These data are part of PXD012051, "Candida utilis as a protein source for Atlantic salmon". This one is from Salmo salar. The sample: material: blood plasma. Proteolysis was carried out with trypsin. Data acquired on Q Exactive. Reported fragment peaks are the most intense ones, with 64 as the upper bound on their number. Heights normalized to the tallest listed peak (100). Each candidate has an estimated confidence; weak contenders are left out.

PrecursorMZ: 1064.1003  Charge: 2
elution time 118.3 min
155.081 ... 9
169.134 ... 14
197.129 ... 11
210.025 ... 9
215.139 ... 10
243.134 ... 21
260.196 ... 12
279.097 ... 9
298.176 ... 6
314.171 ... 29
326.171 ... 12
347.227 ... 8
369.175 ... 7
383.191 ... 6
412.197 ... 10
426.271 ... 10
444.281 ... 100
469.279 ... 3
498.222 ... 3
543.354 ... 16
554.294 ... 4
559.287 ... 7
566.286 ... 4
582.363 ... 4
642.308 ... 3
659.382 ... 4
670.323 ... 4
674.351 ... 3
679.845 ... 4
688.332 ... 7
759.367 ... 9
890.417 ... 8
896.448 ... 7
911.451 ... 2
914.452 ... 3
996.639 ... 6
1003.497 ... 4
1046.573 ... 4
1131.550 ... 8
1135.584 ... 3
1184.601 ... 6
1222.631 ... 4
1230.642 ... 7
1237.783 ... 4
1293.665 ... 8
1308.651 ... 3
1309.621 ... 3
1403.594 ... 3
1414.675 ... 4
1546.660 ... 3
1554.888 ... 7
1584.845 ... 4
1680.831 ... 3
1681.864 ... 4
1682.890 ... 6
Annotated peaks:
  260.196 y2 +IK
  347.227 y3 +S
  444.281 y4 +P
  543.354 y5 +V
  996.639 y9
  1237.783 y11 +LQ
  1554.888 y14 +DAM
  243.134 b2 +IE
  314.171 b3 +A
  688.332 b6 +MKD
  759.367 b7 +A
  890.417 b8 +M
  1003.497 b9 +L
  1131.550 b10 +Q
  566.286 b10²⁺
  679.845 b12²⁺ +VQ
  1584.845 b14 +LL
  426.271 y4-H2O
  670.323 b6-H2O
  215.139 a2
  169.134 int VP-CO
  197.129 int VP
  298.176 int PSI
  469.279 int LQVQ
Likeliest peptide: IEAMKDAMLQVQLLVPSIK
Probability correct: 99%
Alternatives: nothing close
Mods: none
Formula: C95H167N23O27S2
Theoretical neutral mass: 2126.1843 Da
Backbone bonds with an ion: 13 of 18
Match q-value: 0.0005